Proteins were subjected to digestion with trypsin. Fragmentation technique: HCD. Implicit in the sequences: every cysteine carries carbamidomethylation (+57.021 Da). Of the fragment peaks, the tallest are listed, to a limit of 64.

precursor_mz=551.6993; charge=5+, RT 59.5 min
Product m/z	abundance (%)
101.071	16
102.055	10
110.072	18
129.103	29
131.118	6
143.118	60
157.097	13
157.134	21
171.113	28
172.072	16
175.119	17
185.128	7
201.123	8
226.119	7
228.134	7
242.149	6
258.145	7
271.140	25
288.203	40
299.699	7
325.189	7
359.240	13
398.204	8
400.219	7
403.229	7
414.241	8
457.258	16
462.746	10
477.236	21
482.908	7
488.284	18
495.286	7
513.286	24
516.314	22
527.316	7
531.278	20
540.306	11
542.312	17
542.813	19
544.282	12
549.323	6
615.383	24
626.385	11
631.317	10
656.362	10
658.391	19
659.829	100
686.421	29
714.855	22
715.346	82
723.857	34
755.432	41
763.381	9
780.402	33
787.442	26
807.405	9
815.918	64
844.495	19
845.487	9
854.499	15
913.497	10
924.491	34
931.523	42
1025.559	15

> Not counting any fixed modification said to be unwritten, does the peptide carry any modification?
No, none.

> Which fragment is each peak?
175.119 [y1], 288.203 [y2], 359.240 [y3], 488.284 [y4], 658.391 [y6], 924.491 [y8], 462.746 [y8++], 531.278 [y9++], 631.317 [y11++], 659.829 [y12++], 723.857 [y13++], 482.908 [y13+++], 780.402 [y14++], 815.918 [y15++], 544.282 [y15+++], 157.097 [b2], 400.219 [b4], 626.385 [b6], 755.432 [b7], 854.499 [b8], 1025.559 [b10], 513.286 [b10++], 714.855 [y13-H2O++], 715.346 [y13-NH3++], 807.405 [y15-NH3++], 129.103 [a2], 143.118 [internal VA-CO], 157.134 [internal AL-CO], 171.113 [internal VA], 172.072 [internal NG], 185.128 [internal AL], 228.134 [internal GVA], 242.149 [internal LQ], 271.140 [internal VNG], 101.071 [immonium Q], 102.055 [immonium E], 110.072 [immonium H]

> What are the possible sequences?
VGDKLLEVNGVALQGAEHHEAVEALR [confident]

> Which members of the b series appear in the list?
b2, b4, b6, b7, b8 and b10.

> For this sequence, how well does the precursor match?
The mass error is +5.1 ppm, as the calculated m/z is 551.6965.